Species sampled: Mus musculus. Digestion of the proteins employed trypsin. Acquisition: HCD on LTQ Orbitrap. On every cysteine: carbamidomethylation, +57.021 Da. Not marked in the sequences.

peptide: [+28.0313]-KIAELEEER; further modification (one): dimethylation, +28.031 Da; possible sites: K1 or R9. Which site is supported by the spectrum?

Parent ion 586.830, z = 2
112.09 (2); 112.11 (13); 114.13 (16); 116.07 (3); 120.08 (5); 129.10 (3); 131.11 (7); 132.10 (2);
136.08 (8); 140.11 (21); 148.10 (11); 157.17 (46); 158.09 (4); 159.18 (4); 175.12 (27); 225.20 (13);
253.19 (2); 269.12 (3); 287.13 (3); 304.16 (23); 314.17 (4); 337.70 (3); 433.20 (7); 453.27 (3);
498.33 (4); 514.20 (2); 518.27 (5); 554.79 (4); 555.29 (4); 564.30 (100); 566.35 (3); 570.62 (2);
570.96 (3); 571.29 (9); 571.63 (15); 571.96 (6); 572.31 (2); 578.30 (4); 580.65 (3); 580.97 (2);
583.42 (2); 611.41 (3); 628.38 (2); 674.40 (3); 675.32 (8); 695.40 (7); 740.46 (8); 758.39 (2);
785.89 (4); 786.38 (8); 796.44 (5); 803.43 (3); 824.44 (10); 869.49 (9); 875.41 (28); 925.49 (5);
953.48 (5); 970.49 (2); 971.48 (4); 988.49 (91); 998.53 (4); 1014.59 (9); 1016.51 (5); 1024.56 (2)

Take y1 at 175.12, y7 at 875.41 and y8 at 988.49: this evidence fits K1 and not R9. The modification is located at K1, i.e. [+28.0313]-K[+28.0313]IAELEEER.

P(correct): 0.90
Peak labels: 112.09 (immonium R-NH3); 157.17 (a1); 158.09 (y1-NH3); 175.12 (y1); 287.13 (y2-NH3); 304.16 (y2); 314.17 (int. IAE); 433.20 (y3); 498.33 (b4); 583.42 (a5); 611.41 (b5); 740.46 (b6); 869.49 (b7); 875.41 (y7); 970.49 (y8-H2O); 988.49 (y8)